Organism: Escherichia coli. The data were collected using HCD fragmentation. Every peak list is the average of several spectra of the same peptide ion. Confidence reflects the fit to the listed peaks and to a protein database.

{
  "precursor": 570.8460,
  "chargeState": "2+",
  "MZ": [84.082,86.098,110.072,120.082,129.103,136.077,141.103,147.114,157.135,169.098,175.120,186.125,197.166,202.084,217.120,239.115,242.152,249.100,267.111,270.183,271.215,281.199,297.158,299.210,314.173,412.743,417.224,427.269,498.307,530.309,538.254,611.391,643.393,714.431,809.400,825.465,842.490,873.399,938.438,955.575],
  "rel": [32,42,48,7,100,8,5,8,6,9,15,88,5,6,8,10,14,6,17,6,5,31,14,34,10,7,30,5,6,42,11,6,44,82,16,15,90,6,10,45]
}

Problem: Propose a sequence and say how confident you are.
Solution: GKIQAIIGNAR (prob. 99%)

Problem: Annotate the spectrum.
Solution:
* 84.082 = imm K-NH3
* 86.098 = imm L/I
* 169.098 = b2-NH3
* 175.120 = y1
* 186.125 = b2
* 242.152 = int IQ
* 271.215 = a3
* 281.199 = b3-H2O
* 299.210 = b3
* 417.224 = y4
* 427.269 = b4
* 498.307 = b5
* 530.309 = y5
* 611.391 = b6
* 643.393 = y6
* 714.431 = y7
* 825.465 = y8-NH3
* 842.490 = y8
* 955.575 = y9